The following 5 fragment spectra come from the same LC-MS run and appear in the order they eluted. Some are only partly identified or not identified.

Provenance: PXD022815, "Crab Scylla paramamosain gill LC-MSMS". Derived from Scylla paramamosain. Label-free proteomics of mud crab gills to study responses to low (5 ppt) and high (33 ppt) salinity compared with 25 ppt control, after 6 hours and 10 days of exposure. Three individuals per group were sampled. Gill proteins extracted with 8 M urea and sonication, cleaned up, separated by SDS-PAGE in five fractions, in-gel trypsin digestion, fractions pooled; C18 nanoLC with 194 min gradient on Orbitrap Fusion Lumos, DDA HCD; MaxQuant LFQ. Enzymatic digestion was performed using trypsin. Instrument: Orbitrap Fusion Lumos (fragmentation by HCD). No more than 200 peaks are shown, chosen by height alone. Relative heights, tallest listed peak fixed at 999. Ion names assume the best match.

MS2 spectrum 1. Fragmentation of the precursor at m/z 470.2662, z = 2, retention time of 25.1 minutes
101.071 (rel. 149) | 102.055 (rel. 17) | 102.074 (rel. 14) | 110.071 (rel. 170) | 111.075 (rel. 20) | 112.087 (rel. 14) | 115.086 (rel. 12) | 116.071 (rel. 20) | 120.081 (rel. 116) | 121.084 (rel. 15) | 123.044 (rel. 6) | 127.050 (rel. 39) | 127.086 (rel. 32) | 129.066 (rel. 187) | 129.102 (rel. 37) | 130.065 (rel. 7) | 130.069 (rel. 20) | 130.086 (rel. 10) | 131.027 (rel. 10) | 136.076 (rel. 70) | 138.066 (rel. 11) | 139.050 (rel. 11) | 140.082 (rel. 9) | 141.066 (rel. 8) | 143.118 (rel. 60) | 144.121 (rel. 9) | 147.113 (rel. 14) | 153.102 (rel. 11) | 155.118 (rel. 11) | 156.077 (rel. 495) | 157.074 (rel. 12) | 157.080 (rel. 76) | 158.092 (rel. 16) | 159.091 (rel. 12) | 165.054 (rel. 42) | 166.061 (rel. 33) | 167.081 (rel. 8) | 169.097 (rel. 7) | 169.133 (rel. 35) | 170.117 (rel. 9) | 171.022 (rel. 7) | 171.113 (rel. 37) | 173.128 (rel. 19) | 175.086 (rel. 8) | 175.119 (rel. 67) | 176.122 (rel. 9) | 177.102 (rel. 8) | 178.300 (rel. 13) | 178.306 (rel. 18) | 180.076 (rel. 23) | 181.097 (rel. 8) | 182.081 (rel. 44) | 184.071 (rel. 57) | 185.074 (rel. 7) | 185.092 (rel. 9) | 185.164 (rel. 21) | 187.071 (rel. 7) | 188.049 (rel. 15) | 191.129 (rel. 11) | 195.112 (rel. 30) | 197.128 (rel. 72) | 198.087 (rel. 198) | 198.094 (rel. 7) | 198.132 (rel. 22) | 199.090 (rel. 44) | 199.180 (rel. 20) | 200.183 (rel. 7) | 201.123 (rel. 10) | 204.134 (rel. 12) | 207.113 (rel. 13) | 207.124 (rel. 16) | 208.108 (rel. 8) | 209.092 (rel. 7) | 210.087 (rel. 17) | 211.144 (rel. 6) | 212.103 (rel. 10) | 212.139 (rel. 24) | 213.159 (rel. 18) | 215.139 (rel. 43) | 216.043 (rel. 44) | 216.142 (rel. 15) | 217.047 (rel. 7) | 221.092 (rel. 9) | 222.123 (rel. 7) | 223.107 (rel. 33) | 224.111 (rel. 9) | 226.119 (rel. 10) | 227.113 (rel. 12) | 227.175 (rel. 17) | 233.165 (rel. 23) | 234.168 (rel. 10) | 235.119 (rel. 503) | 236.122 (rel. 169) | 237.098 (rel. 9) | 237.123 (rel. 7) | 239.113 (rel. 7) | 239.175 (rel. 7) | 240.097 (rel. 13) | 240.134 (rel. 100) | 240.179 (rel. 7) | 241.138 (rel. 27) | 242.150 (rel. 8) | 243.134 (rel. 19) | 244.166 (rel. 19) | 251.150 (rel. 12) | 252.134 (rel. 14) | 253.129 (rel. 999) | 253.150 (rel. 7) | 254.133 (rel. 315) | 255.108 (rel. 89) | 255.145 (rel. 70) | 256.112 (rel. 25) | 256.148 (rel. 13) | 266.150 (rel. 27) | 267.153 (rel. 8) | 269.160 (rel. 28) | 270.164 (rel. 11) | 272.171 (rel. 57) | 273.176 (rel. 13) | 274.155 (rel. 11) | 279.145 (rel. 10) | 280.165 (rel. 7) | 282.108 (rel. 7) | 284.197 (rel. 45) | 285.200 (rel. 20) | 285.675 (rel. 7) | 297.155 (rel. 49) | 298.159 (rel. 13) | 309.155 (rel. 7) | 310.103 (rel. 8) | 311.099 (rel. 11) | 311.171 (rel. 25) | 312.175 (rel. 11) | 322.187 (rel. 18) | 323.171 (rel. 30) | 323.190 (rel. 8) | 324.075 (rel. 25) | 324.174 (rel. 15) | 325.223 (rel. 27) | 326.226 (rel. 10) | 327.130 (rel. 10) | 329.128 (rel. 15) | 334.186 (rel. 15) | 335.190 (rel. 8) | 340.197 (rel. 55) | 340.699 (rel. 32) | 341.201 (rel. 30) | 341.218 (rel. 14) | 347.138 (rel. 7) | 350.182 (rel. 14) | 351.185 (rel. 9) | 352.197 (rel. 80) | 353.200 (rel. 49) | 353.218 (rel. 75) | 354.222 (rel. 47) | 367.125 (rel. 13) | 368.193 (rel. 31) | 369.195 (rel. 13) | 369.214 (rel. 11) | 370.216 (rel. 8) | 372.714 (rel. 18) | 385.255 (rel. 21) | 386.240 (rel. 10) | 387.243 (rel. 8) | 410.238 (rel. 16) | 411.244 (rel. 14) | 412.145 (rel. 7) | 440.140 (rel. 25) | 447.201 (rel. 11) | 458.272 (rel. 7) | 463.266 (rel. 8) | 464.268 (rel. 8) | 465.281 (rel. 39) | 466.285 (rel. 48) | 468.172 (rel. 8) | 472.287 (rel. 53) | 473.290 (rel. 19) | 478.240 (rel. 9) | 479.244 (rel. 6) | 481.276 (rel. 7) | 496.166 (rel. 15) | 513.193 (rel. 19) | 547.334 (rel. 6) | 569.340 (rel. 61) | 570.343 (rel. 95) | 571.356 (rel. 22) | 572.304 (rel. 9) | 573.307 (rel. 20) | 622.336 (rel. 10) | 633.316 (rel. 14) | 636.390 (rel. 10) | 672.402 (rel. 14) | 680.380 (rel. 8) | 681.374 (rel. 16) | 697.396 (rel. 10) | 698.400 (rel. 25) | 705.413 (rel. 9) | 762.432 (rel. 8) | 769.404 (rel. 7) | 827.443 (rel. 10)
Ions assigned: y1 +R = 175.12, y2 +P = 272.17, y3 +L = 385.26, y4 +S = 472.29, y5 +P = 569.34, y6 +Q = 697.40, b2 +LE = 243.13, y1-NH3 = 158.09, y2-NH3 = 255.15, y6-H2O 2+ = 340.20, a2 = 215.14, imm Q = 101.07, imm E = 102.06, imm R-NH3 = 112.09, imm Q isotope = 102.07, y1 isotope = 176.12, a2 isotope = 216.14, y2-NH3 isotope = 256.15, y2 isotope = 273.18, y6-H2O 2+ isotope = 340.70, y4 isotope = 473.29
Best candidate: LEQPSLPR
Certainty: 85%
Other possibilities: none close
Modifications: none
Protein: Single domain-containing protein (O3P69_003472, A0AAW0UGV7)
Residues whose order the peaks leave open: L1-E2

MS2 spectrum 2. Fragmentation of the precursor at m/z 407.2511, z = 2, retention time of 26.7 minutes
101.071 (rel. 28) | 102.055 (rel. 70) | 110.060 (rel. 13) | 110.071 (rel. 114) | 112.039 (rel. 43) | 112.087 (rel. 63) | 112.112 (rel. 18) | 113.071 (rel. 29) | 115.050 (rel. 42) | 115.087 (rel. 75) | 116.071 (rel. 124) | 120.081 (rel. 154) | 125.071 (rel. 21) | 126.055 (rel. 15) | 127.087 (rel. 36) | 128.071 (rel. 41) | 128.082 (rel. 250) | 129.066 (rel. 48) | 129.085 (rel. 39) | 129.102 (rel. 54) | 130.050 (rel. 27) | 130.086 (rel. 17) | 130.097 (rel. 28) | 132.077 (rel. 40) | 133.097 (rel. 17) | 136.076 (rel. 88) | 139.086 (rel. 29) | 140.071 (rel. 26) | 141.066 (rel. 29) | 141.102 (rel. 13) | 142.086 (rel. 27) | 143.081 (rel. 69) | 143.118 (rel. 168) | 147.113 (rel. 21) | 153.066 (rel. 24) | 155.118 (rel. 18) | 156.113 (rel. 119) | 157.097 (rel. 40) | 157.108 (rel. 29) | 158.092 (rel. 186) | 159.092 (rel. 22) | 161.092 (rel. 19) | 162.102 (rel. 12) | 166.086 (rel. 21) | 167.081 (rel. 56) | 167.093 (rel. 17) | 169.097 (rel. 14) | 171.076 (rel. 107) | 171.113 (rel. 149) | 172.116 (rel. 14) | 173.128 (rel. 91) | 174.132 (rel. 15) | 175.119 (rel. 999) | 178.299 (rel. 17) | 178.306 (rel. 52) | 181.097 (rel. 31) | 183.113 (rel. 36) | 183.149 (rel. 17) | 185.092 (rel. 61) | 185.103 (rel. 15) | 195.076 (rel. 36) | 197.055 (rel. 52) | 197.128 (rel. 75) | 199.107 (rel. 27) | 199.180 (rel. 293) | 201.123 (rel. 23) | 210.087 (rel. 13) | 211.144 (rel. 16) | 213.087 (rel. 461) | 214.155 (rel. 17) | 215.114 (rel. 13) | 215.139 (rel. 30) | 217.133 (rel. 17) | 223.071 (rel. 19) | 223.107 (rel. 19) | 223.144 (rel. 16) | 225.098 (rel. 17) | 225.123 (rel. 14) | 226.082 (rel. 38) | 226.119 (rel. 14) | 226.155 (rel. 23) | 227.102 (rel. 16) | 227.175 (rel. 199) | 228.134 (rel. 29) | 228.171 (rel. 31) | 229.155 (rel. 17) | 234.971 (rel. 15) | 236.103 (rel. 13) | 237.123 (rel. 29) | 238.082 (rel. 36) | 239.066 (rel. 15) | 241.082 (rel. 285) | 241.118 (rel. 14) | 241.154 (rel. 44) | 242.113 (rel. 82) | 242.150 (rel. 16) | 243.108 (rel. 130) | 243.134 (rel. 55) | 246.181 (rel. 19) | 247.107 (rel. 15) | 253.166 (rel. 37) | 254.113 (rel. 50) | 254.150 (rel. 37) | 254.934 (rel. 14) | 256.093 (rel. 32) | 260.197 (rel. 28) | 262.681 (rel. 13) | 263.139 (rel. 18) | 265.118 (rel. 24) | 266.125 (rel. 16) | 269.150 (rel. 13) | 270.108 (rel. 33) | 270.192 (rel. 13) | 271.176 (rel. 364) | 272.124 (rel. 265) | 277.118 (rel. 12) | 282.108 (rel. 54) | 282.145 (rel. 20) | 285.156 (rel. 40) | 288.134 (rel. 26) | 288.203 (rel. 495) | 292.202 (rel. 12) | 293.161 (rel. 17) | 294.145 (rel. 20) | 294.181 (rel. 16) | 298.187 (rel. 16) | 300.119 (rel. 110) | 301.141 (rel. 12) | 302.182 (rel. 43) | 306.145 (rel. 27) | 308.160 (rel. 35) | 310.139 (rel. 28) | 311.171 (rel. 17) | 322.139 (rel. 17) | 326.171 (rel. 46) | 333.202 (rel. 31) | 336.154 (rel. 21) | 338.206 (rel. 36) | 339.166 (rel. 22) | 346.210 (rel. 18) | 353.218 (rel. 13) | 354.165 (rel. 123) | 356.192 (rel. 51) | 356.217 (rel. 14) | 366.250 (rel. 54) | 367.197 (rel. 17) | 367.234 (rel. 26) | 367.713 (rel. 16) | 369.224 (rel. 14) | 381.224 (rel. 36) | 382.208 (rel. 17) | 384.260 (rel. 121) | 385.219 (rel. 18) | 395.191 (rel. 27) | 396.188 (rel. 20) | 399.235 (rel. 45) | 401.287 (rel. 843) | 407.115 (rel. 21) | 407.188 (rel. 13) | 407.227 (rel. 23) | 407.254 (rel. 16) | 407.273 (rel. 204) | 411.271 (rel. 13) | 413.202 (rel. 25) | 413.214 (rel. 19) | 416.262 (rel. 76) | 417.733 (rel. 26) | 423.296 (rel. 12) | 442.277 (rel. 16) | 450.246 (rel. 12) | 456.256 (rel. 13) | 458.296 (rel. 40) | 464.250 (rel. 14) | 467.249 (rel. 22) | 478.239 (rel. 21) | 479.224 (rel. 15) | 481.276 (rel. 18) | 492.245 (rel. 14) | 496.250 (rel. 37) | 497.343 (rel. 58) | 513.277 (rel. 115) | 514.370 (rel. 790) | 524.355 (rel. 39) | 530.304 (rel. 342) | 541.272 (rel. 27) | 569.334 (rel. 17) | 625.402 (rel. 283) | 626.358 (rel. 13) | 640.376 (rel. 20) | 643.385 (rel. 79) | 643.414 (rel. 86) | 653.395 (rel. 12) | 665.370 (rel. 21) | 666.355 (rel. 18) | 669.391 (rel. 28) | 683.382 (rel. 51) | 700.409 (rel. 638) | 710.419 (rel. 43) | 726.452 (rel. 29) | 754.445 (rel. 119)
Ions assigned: y1 +R = 175.12, y2 +L = 288.20, y3 +Q = 416.26, y4 +N = 530.30, y5 +L = 643.39, y6 +G = 700.41, b2 +LG = 171.11, y1-H2O = 157.11, y1-NH3 = 158.09, y2-H2O = 270.19, y2-NH3 = 271.18, y3-NH3 = 399.24, y4-NH3 = 513.28, y5-NH3 = 626.36, y6-NH3 = 683.38, a2 = 143.12, internal GLN = 285.16, internal LNQ = 356.19, internal GLNQ = 413.21, imm Q = 101.07, imm R-NH3 = 112.09, b2 isotope = 172.12
Best candidate: LGLNQLR
Certainty: 98%
Other possibilities: none close
Modifications: none
Protein: ADP-ribosylation factor (O3P69_005139, A0AAW0UC75)
Residues whose order the peaks leave open: none

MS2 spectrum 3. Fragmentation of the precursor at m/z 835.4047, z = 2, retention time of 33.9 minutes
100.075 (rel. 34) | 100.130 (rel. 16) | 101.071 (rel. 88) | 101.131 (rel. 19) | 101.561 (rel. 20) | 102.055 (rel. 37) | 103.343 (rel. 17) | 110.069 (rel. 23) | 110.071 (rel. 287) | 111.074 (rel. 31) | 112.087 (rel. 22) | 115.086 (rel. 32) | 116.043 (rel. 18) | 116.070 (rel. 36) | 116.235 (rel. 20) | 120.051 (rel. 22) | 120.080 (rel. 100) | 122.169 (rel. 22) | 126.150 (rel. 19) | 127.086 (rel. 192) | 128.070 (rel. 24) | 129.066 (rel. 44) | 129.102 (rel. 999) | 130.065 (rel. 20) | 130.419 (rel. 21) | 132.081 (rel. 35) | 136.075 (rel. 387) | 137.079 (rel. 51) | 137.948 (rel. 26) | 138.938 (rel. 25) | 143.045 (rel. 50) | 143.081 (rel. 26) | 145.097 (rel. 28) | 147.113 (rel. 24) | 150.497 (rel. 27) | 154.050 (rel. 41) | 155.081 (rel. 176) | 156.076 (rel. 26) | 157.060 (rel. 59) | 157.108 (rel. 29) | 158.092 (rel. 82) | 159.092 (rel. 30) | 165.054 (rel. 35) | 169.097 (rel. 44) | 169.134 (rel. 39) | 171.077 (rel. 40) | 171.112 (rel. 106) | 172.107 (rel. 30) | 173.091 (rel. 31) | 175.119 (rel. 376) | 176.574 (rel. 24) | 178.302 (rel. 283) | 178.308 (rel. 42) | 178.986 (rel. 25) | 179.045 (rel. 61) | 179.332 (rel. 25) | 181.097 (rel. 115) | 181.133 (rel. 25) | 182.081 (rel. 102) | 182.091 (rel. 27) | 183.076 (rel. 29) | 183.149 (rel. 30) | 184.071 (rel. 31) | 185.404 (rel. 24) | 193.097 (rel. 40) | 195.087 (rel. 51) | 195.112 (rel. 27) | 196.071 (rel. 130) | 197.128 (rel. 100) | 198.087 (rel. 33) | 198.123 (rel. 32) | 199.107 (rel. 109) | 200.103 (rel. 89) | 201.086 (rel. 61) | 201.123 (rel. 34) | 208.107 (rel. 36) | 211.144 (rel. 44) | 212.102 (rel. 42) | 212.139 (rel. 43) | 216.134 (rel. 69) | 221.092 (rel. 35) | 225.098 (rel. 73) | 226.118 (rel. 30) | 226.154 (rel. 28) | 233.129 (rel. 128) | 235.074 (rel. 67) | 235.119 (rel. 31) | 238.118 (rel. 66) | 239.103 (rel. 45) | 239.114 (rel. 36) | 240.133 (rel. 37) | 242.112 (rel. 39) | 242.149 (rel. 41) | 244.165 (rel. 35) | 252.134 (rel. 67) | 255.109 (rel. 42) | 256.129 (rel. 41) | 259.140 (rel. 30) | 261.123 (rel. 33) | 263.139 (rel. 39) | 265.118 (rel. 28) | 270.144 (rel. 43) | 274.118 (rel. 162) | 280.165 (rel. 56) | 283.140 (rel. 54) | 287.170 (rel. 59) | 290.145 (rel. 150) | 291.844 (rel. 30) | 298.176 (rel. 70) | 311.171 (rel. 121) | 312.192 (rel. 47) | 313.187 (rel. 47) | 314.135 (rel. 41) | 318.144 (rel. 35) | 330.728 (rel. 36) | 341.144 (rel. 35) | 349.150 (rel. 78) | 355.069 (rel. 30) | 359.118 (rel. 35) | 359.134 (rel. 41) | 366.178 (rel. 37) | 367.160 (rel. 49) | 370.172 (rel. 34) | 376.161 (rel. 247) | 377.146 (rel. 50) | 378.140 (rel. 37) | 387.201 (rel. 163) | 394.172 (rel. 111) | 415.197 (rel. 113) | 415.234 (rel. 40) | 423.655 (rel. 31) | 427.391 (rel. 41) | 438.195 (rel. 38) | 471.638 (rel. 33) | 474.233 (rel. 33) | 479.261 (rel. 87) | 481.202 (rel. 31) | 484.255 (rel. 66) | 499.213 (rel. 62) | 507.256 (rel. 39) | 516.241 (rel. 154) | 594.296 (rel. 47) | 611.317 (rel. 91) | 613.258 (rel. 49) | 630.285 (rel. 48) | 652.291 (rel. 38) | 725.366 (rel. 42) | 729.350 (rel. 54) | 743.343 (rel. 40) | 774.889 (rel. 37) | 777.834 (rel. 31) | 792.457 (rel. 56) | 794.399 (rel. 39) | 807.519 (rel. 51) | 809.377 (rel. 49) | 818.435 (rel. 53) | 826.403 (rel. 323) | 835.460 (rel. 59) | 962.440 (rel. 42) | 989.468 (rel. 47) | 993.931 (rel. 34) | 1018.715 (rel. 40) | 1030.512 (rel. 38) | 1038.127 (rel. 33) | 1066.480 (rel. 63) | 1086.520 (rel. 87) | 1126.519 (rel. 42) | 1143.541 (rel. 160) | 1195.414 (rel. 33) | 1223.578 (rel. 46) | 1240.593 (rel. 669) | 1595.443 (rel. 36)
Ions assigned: y1 +R = 175.12, y2 +D = 290.15, y4 +PE = 516.24, y5 +N = 630.29, y6 +V = 729.35, y7 +P = 826.40, y8 +Y = 989.47, y9 +P = 1086.52, y10 +G = 1143.54, y11 +P = 1240.59, y1-H2O = 157.11, y1-NH3 = 158.09, y4-NH3 = 499.21, y5-NH3 = 613.26, y7-NH3 = 809.38, y10-NH3 = 1126.52, y11-NH3 = 1223.58, a2 = 274.12, internal PGP = 252.13, internal PVN = 311.17, internal GPY = 318.14, internal NPE = 341.14, internal PGPY = 415.20, internal YPVN = 474.23, internal PGPYPV = 611.32, internal PVNPED = 652.29, imm E = 102.06, imm R-NH3 = 112.09, imm Y = 136.08, imm W = 159.09, imm Y isotope = 137.08
Best candidate: DWKPGPYPVNPEDR
Certainty: 99%
Other possibilities: none close
Modifications: none
Protein: NADH dehydrogenase [ubiquinone] 1 beta subcomplex subunit 8, mitochondrial (O3P69_003126, A0AAW0UKL9)
Residues whose order the peaks leave open: D1-K3, P11-E12

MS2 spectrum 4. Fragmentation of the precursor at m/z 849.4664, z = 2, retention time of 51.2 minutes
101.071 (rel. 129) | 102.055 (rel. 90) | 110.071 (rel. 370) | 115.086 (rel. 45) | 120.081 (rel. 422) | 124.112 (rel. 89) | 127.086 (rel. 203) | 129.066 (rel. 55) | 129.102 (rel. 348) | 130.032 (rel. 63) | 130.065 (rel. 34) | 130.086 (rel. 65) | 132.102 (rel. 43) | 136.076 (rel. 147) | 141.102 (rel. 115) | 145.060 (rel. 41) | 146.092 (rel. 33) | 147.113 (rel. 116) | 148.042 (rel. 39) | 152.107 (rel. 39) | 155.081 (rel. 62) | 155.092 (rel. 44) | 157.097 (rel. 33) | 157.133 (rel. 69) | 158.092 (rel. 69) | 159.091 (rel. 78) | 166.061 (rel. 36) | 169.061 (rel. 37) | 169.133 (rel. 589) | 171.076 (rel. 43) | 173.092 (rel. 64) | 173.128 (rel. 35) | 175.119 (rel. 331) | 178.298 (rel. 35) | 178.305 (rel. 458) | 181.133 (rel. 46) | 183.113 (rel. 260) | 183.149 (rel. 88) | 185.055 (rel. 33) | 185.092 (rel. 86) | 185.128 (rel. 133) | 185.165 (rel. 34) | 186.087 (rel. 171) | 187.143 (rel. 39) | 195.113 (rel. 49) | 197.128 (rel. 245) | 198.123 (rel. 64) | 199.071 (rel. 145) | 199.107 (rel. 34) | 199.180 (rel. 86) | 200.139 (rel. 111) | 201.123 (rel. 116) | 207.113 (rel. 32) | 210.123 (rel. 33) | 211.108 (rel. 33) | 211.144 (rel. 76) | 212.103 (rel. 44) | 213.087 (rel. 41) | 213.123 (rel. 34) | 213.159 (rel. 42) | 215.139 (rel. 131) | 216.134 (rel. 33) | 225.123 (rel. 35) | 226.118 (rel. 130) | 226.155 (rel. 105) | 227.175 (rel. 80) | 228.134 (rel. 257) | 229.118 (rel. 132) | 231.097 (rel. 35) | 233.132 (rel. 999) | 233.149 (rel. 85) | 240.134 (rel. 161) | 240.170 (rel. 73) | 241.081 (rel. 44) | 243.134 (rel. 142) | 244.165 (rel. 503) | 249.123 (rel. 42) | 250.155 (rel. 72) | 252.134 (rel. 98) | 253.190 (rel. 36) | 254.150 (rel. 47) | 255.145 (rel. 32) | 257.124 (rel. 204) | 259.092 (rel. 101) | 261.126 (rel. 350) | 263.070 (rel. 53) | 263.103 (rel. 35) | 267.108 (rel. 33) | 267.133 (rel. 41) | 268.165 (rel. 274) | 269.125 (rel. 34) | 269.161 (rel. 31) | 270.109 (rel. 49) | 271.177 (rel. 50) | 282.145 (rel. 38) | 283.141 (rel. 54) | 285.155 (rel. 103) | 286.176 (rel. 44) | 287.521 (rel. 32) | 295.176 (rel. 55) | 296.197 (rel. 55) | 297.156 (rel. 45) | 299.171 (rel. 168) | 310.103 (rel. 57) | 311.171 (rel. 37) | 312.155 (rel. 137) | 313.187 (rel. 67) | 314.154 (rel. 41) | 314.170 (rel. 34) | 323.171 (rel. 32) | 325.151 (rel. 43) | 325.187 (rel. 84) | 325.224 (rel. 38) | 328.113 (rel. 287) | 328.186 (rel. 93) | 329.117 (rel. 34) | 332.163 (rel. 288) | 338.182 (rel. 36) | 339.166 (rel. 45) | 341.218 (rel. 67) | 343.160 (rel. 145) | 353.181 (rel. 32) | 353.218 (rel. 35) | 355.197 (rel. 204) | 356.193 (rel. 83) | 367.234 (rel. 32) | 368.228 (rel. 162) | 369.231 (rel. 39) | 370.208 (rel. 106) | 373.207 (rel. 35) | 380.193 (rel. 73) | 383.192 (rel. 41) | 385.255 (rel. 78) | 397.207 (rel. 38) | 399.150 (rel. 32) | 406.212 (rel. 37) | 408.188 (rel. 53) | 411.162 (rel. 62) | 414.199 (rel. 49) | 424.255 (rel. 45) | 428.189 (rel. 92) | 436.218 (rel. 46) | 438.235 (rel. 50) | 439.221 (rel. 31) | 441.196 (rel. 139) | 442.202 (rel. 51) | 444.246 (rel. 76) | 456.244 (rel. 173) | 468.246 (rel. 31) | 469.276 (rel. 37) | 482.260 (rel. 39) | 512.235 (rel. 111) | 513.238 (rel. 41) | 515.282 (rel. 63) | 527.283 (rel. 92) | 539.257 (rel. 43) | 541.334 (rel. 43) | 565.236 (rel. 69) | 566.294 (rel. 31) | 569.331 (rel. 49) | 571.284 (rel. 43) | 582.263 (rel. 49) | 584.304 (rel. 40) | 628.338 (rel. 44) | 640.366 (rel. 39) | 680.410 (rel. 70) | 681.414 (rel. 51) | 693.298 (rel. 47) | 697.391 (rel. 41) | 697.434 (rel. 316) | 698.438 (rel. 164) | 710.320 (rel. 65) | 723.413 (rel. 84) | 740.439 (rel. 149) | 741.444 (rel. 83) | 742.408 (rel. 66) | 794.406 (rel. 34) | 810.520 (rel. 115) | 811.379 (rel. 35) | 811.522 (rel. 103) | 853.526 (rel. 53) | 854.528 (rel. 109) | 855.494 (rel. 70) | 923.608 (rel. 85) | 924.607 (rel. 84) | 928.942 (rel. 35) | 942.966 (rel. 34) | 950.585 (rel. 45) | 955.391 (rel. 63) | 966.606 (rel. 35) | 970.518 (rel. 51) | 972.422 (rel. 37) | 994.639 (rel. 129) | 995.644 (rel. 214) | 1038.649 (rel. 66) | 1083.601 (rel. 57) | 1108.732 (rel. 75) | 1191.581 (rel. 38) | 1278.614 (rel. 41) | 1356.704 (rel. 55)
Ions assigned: no assignments
Best candidate: none found

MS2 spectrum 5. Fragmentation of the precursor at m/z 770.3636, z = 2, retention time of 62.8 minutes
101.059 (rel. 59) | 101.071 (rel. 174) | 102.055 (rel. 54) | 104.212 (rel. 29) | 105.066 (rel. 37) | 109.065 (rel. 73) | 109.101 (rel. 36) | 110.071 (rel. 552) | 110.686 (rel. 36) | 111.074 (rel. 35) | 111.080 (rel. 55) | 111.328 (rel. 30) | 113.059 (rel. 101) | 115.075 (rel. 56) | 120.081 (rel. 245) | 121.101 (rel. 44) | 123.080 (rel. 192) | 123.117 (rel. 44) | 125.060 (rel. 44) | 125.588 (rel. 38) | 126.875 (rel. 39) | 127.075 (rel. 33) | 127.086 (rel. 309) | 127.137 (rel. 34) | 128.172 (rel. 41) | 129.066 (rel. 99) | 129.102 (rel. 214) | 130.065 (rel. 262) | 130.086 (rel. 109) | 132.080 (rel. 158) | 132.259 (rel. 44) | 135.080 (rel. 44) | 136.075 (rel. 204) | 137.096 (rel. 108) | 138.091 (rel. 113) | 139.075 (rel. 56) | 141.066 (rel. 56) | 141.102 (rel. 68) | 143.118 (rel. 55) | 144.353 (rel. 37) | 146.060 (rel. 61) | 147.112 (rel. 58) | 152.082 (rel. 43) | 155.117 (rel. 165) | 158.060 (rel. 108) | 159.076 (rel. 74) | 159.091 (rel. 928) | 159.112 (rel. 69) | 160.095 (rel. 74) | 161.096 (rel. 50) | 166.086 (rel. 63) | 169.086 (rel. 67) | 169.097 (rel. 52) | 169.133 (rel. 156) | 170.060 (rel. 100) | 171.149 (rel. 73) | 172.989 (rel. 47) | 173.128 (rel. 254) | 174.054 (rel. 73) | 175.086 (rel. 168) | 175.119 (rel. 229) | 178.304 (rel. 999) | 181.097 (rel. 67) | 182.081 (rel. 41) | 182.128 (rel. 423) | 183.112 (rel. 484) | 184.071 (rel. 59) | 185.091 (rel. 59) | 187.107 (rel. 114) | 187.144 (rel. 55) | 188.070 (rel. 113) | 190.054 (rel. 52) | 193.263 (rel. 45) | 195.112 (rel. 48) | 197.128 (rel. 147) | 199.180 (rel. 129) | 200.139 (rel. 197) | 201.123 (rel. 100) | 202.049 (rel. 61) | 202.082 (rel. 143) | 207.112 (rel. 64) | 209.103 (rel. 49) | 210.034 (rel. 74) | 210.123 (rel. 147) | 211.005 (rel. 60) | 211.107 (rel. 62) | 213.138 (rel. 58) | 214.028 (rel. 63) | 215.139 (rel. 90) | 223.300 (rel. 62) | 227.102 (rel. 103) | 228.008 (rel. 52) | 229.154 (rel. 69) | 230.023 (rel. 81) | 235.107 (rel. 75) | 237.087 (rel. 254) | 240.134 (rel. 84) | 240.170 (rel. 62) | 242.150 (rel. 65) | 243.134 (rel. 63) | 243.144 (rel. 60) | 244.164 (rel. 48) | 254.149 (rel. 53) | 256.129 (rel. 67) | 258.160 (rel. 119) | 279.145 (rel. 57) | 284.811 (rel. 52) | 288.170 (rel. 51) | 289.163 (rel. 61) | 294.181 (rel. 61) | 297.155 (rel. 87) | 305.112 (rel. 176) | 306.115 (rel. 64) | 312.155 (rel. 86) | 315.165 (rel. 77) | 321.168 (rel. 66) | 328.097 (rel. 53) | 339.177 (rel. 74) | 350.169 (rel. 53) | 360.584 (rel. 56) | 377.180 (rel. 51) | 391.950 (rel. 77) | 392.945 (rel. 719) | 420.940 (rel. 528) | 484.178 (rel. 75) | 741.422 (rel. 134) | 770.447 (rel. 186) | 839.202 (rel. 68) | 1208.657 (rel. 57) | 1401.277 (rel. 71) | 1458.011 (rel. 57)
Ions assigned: no assignments
Best candidate: no reliable match